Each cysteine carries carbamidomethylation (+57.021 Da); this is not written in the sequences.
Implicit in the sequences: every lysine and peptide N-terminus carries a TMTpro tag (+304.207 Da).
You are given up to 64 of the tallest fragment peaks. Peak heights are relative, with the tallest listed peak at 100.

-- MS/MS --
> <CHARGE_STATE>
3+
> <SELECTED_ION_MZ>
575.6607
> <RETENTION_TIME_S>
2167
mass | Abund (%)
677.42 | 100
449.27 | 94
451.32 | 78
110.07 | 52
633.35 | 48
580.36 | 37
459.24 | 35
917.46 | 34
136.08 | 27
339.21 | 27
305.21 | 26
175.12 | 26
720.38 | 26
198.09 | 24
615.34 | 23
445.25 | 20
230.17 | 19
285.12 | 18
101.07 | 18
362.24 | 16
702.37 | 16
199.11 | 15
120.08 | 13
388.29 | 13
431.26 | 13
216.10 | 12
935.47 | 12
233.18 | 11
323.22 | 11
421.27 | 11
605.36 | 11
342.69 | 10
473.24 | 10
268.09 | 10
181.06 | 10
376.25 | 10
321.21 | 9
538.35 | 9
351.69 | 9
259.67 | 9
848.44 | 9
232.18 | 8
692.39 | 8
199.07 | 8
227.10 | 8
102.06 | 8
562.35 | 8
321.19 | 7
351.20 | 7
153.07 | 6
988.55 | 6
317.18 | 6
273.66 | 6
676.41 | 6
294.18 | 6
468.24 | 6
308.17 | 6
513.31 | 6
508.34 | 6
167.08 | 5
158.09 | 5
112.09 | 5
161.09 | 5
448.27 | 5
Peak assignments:
m/z 101.07: imm(Q)
m/z 102.06: imm(E)
m/z 198.09: int SQ-H2O
m/z 199.11: int PE-CO
m/z 216.10: int SQ
m/z 227.10: int PE
m/z 305.21: tag ion
m/z 339.21: y3^2+
m/z 362.24: b1
m/z 421.27: a2
m/z 431.26: b2-H2O
m/z 449.27: b2
m/z 451.32: y1
m/z 562.35: y2-H2O
m/z 580.36: y2
m/z 605.36: a4
m/z 615.34: b4-H2O
m/z 633.35: b4
m/z 677.42: y3
m/z 692.39: a5
m/z 702.37: b5-H2O
m/z 720.38: b5
m/z 848.44: b6
m/z 917.46: b7-H2O
m/z 935.47: b7
Proposed peptides:
- GSPSSQSIPEK | 0.99
Share of listed intensity explained: 60% | Bonds covered: 9 of 10 | Organism: Homo sapiens | Observed mass: 1723.960 Da

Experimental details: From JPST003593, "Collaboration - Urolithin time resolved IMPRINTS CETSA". The sample originates from Homo sapiens. Experimental condition: strain: HEK293; material: cells; fraction: 8. Protein cleavage by trypsin. Instrument: Q Exactive, HCD.